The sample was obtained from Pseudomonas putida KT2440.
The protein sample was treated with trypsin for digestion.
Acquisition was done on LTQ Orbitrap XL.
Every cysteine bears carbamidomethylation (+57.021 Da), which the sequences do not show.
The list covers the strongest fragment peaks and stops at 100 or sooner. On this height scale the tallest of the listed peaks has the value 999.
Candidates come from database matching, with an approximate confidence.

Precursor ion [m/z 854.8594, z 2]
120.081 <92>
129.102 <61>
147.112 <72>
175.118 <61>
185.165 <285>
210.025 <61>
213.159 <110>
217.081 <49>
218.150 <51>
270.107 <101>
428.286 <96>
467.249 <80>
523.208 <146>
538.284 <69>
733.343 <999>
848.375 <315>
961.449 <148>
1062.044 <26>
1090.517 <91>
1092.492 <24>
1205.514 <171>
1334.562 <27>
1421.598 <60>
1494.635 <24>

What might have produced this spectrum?
ASESEDELDPLGCMR
Match probability: 99%

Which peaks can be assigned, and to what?
175.118 is y1+; 523.208 is y4+; 733.343 is y6+; 848.375 is y7+; 961.449 is y8+; 1090.517 is y9+; 1205.514 is y10+; 1334.562 is y11+; 1421.598 is y12+; 270.107 is b3-H2O+; 217.081 is int(SE)

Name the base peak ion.
You are looking at y6+ at m/z 733.343, which corresponds to the last 6 residues (PLGCMR), charge 1+.

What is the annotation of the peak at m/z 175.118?
Identity of m/z 175.118: y1+ - the last residue (R), charge 1+.

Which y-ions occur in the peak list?
y1, y4, y6, y7, y8, y9, y10, y11 and y12.